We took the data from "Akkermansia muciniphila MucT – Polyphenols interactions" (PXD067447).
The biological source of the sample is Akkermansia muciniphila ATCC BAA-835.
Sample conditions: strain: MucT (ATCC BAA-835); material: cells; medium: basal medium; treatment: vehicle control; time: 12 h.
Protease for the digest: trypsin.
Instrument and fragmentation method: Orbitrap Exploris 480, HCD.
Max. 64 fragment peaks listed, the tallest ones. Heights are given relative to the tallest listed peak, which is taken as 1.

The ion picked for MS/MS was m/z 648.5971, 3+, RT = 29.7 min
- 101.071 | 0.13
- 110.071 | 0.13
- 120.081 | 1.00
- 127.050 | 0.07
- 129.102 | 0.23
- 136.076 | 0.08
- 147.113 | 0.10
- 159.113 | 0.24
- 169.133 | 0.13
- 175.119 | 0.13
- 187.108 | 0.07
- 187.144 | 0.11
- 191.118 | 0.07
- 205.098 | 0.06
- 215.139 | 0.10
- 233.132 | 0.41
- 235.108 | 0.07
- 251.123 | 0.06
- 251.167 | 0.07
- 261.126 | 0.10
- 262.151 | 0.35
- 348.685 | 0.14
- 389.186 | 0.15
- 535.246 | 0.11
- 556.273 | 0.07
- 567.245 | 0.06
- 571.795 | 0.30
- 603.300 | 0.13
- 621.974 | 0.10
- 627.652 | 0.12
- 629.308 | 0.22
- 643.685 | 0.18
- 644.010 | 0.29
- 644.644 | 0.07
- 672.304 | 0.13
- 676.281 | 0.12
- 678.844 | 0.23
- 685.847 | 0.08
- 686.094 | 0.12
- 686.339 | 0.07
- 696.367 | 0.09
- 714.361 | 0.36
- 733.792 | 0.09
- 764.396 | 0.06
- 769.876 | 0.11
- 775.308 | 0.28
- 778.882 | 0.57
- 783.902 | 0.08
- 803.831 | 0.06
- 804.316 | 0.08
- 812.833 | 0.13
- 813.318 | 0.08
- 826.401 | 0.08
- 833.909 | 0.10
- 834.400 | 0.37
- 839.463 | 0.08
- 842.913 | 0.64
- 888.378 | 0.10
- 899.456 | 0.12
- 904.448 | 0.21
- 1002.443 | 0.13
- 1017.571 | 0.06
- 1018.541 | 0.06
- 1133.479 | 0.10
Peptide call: GDFGTDSMMNICHASDSR
Confidence in the match: 99%
PTMs: none
Matched intensity: 28%
Cleavages seen: 10 of 17
Taxon: Akkermansia muciniphila
Precursor neutral mass: 1942.769 Da
Order not fixed by the main ion series: G1-F3, G4-T5, S7-M8, N10-I11, A14-D16
Peak annotations:
- 101.071 | 0.13 "none"
- 110.071 | 0.13 "immonium H"
- 120.081 | 1.00 "immonium F"
- 127.050 | 0.07 "none"
- 129.102 | 0.23 "none"
- 136.076 | 0.08 "none"
- 147.113 | 0.10 "none"
- 159.113 | 0.24 "none"
- 169.133 | 0.13 "none"
- 175.119 | 0.13 "y_1"
- 187.108 | 0.07 "none"
- 187.144 | 0.11 "none"
- 191.118 | 0.07 "none"
- 205.098 | 0.06 "none"
- 215.139 | 0.10 "none"
- 233.132 | 0.41 "none"
- 235.108 | 0.07 "none"
- 251.123 | 0.06 "none"
- 251.167 | 0.07 "none"
- 261.126 | 0.10 "none"
- 262.151 | 0.35 "y_2"
- 348.685 | 0.14 "none"
- 389.186 | 0.15 "none"
- 535.246 | 0.11 "y_5"
- 556.273 | 0.07 "none"
- 567.245 | 0.06 "y_10++"
- 571.795 | 0.30 "none"
- 603.300 | 0.13 "none"
- 621.974 | 0.10 "none"
- 627.652 | 0.12 "none"
- 629.308 | 0.22 "none"
- 643.685 | 0.18 "none"
- 644.010 | 0.29 "none"
- 644.644 | 0.07 "none"
- 672.304 | 0.13 "y_6"
- 676.281 | 0.12 "y_12++"
- 678.844 | 0.23 "none"
- 685.847 | 0.08 "none"
- 686.094 | 0.12 "none"
- 686.339 | 0.07 "none"
- 696.367 | 0.09 "none"
- 714.361 | 0.36 "none"
- 733.792 | 0.09 "y_13++"
- 764.396 | 0.06 "none"
- 769.876 | 0.11 "none"
- 775.308 | 0.28 "y_7"
- 778.882 | 0.57 "none"
- 783.902 | 0.08 "none"
- 803.831 | 0.06 "y_15-H2O++"
- 804.316 | 0.08 "y_15-NH3++"
- 812.833 | 0.13 "y_15++"
- 813.318 | 0.08 "none"
- 826.401 | 0.08 "none"
- 833.909 | 0.10 "none"
- 834.400 | 0.37 "none"
- 839.463 | 0.08 "none"
- 842.913 | 0.64 "none"
- 888.378 | 0.10 "none"
- 899.456 | 0.12 "none"
- 904.448 | 0.21 "none"
- 1002.443 | 0.13 "y_9"
- 1017.571 | 0.06 "none"
- 1018.541 | 0.06 "none"
- 1133.479 | 0.10 "y_10"